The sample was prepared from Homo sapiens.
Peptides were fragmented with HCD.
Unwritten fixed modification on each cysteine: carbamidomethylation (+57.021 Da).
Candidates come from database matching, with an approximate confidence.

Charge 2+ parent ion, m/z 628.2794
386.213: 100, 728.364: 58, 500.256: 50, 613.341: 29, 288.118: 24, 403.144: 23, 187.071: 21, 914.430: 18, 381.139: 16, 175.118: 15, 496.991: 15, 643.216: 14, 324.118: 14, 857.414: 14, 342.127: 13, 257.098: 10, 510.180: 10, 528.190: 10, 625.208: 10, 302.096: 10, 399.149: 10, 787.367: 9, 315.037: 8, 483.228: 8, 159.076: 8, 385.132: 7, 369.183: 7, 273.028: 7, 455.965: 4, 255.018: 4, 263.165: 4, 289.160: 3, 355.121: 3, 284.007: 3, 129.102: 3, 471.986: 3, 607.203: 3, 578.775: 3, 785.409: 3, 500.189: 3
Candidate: [Gln->pyro-Glu]-QETGEDLNPNR
Match confidence: 99%
Mass error: -2.7 ppm
Share of listed intensity explained: 84%
Bonds covered: 8 of 10
Protein match: ATP-dependent RNA helicase DHX8 (DHX8, Q14562)
Precursor neutral mass: 1254.544 Da
Fragment assignments: int TG (159.08); y1 (175.12); int GE (187.07); int ETG (288.12); y2 (289.16); int GED (302.10); b3-H2O (324.12); b3 (342.13); y3-NH3 (369.18); b4-H2O (381.14); y3 (386.21); b4 (399.15); int TGED (403.14); y4-NH3 (483.23); y4 (500.26); b5-H2O (510.18); b5 (528.19); y5 (613.34); b6-H2O (625.21); b6 (643.22); y6 (728.36); y7 (857.41); y8 (914.43)